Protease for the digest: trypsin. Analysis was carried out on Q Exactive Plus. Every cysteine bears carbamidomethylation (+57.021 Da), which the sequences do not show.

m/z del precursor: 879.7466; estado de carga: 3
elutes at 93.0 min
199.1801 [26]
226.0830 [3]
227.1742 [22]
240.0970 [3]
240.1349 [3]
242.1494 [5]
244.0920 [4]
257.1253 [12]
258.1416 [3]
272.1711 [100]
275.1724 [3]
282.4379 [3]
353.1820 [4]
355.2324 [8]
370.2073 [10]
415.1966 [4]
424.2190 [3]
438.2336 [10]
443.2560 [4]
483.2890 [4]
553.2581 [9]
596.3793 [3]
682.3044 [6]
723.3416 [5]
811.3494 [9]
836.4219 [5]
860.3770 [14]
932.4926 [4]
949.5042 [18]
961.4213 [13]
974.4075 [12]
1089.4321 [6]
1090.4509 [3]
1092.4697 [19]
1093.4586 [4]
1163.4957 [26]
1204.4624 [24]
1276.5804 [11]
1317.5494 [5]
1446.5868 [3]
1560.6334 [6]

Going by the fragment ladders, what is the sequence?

The 3+ precursor at m/z 879.7466 corresponds to a neutral mass of 2636.218 Da.

From a start of water plus a proton (19.018), the y ions read from the C-terminal end:
y2 275.1724: +256.1546 = a gap that may be K + Q (this step gives no order)
y3 438.2336: +163.0612 = Y
y4 553.2581: +115.0245 = D
y5 682.3044: +129.0463 = E
y6 811.3494: +129.0450 = E
y7 974.4075: +163.0581 = Y
y8 1089.4321: +115.0246 = tentatively D
y9 1204.4624: +115.0303 = D
y10 1317.5494: +113.0870 = L/I
y11 1446.5868: +129.0374 = E
y12 1560.6334: +114.0466 = N
The whole peptide (MH+) lies 1076.59 above the last y ion, matching unidentified residues

Series: b; read from: N-terminus; start: a proton (1.007):
b2 227.1742: +226.1669 = tentatively L/I + L/I
b ion 836.4219: +609.2477 = unidentified residues
b ion 949.5042: +113.0823 = L/I

The complement of y 1560.6334 lies 128.09 from b 949.5042: K

The steps fix [gap 226.1669][gap 609.2477]LKNELD[gap 115.0246]YEEDY[gap 256.1546], where a mass stands for residues that they leave open. L is written for L/I.

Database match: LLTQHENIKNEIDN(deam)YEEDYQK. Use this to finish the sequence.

The gap of 226.1669 is LL, calculated 226.168.
The gap of 609.2477 is TQHEN, calculated 609.251.
The gap of 115.0246 is N(deam), calculated 115.027.
The gap of 256.1546 is QK, calculated 256.154.
The peptide's calculated mass is 2636.224 Da.

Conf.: 99%
Explained peaks:
199.1801 → a_2
227.1742 → b_2
258.1416 → y_2-NH3
275.1724 → y_2
353.1820 → b_6-NH3++
438.2336 → y_3
553.2581 → y_4
682.3044 → y_5
811.3494 → y_6
836.4219 → b_7
932.4926 → b_8-NH3
949.5042 → b_8
974.4075 → y_7
1089.4321 → y_8
1204.4624 → y_9
1317.5494 → y_10
1446.5868 → y_11
1560.6334 → y_12